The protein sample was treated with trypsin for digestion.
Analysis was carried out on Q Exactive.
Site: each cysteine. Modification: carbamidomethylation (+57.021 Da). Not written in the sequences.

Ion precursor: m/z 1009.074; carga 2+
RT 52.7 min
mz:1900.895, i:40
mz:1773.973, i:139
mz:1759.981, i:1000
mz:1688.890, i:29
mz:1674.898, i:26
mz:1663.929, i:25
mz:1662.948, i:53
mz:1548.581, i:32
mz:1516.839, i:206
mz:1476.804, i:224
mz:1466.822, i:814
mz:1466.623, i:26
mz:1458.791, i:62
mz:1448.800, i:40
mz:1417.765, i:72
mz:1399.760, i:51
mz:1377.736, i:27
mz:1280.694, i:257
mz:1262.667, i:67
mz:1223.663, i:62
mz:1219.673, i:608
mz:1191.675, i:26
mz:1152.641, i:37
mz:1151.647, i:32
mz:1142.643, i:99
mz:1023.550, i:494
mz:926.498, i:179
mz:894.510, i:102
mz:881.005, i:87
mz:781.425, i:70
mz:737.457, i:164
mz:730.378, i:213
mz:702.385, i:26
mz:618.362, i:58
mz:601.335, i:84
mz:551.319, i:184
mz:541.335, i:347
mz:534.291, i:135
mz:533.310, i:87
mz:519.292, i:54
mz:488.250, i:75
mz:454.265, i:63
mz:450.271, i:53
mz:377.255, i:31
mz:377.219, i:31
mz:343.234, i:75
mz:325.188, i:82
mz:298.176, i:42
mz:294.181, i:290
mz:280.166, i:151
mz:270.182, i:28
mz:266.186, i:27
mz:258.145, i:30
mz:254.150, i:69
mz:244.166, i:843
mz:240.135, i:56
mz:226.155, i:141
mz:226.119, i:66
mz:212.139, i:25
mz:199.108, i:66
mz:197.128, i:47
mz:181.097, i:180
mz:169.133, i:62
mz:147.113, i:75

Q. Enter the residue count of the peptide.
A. 18 amino acid residues.

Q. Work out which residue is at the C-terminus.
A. Lysine, written K.

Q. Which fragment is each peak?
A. y1 147.113; internal PV-CO 169.133; internal PT-H2O 181.097; internal PV 197.128; internal PT 199.108; internal PQ 226.119; y2-H2O 226.155; b2-H2O 240.135; y2 244.166; b2 258.145; internal VPT-H2O 280.166; internal PPV 294.181; internal VPT 298.176; internal VPQ 325.188; y3 343.234; internal PQVY 488.250; internal PPVPQ 519.292; b5-H2O 533.310; b5-NH3 534.291; y5 541.335; b5 551.319; internal PQVYL 601.335; internal PPVPQV 618.362; internal PQVYLE 730.378; y7 737.457; y10 1142.643; b10 1151.647; b10 13C 1152.641; b11-H2O 1262.667; b11 1280.694; b12 1377.736; b13-H2O 1458.791; y13 1466.822; b13 1476.804; y15 1662.948; b15 1674.898; b16 1773.973

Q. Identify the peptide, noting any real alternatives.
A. EKPPVPQVYLEPVPTVPK - 99%

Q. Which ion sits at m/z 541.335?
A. m/z 541.335 is labelled y5, which refers to the last 5 residues (PTVPK), charge 1+.

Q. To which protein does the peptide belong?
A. SPOR domain-containing protein (FUT82_03105, A0AAE6IRM6, Treponema phagedenis), residues 203 to 220; number of other genes with the same peptide: 1.